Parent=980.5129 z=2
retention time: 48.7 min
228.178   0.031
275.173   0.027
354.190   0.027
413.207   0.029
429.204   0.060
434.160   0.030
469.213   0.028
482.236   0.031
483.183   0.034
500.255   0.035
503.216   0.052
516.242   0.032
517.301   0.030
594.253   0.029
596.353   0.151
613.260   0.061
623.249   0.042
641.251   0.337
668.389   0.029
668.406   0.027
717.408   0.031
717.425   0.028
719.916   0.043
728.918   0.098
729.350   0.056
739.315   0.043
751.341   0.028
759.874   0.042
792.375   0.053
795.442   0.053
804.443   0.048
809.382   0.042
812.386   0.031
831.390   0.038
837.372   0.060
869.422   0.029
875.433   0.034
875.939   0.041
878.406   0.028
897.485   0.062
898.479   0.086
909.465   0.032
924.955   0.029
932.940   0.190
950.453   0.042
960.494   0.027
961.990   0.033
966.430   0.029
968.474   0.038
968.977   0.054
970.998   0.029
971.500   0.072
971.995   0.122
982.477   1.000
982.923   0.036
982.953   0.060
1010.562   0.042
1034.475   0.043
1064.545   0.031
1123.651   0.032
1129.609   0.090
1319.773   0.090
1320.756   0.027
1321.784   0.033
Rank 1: SASEEHPVLLTEAPLNPR [fairly high]
Formula: C85H138N24O29
Theoretical neutral mass: 1959.0062 Da
Cleavages seen: 6 of 17
Order not fixed by the main ion series: S1-E5, P7-V8, T11-A13, P14-R18
Labelled peaks:
228.178   0.031 <?>
275.173   0.027 <?>
354.190   0.027 <?>
413.207   0.029 <?>
429.204   0.060 <?>
434.160   0.030 <?>
469.213   0.028 <?>
482.236   0.031 <?>
483.183   0.034 <int. SEEH>
500.255   0.035 <?>
503.216   0.052 <?>
516.242   0.032 <?>
517.301   0.030 <?>
594.253   0.029 <?>
596.353   0.151 <y5>
613.260   0.061 <a6>
623.249   0.042 <b6-18>
641.251   0.337 <b6>
668.389   0.029 <?>
668.406   0.027 <?>
717.408   0.031 <?>
717.425   0.028 <?>
719.916   0.043 <y13-18^2+>
728.918   0.098 <y13^2+>
729.350   0.056 <?>
739.315   0.043 <?>
751.341   0.028 <?>
759.874   0.042 <?>
792.375   0.053 <?>
795.442   0.053 <?>
804.443   0.048 <?>
809.382   0.042 <a8>
812.386   0.031 <?>
831.390   0.038 <?>
837.372   0.060 <b8>
869.422   0.029 <?>
875.433   0.034 <?>
875.939   0.041 <?>
878.406   0.028 <?>
897.485   0.062 <y8>
898.479   0.086 <?>
909.465   0.032 <?>
924.955   0.029 <?>
932.940   0.190 <?>
950.453   0.042 <b9>
960.494   0.027 <?>
961.990   0.033 <?>
966.430   0.029 <?>
968.474   0.038 <?>
968.977   0.054 <?>
970.998   0.029 <?>
971.500   0.072 <prec-18^2+>
971.995   0.122 <prec-17^2+>
982.477   1.000 <?>
982.923   0.036 <?>
982.953   0.060 <?>
1010.562   0.042 <y9>
1034.475   0.043 <?>
1064.545   0.031 <?>
1123.651   0.032 <y10>
1129.609   0.090 <?>
1319.773   0.090 <y12>
1320.756   0.027 <?>
1321.784   0.033 <?>

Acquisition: Organism(s): Adineta vaga. Cleaved with trypsin. Recorded on timsTOF Pro.